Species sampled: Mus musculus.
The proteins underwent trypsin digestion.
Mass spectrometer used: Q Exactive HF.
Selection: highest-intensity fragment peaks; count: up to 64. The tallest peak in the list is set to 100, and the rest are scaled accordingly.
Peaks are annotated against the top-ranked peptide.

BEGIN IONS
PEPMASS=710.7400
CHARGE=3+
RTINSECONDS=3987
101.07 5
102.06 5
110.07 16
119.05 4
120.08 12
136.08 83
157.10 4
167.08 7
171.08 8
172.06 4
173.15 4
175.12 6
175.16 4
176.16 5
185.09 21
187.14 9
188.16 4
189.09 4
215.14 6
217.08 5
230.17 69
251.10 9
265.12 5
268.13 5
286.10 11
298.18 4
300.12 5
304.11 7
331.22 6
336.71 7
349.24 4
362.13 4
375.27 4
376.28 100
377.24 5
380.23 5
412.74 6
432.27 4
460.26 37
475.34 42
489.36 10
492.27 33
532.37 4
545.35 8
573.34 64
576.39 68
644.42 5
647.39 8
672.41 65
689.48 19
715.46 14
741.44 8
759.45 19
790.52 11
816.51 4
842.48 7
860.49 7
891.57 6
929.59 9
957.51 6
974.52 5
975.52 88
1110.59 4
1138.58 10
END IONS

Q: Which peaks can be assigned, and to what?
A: 376.28 -> y1+ +K(tmt), 475.34 -> y2+ +V, 576.39 -> y3+ +T, 689.48 -> y4+ +L, 790.52 -> y5+ +T, 891.57 -> y6+ +T, 331.22 -> b1+ +(tmt)-T, 460.26 -> b2+ +E, 573.34 -> b3+ +I, 672.41 -> b4+ +V, 759.45 -> b5+ +S, 860.49 -> b6+ +T, 975.52 -> b7+ +D, 1138.58 -> b8+ +Y, 741.44 -> b5-H2O+, 842.48 -> b6-H2O+, 957.51 -> b7-H2O+, 432.27 -> a2+, 545.35 -> a3+, 644.42 -> a4+, 1110.59 -> a8+, 171.08 -> int ST-H2O, 187.14 -> int TL-CO, 189.09 -> int ST, 215.14 -> int TL, 217.08 -> int TD, 265.12 -> int YT, 286.10 -> int STD-H2O, 304.11 -> int STD, 102.06 -> Imm-E, 136.08 -> Imm-Y, 230.17 -> cleaved tag

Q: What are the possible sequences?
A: (tmt)-TEIVSTDYTTTLTVK(tmt)
Match confidence: confident

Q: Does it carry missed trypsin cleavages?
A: None.

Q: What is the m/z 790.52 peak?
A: Peak m/z 790.52 -> y5+: the last 5 residues (TLTVK), charge 1+.

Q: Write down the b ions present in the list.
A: b1, b2, b3, b4, b5, b6, b7 and b8.

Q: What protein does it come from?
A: Titin (Ttn, A2ASS6), residues 27625 to 27639.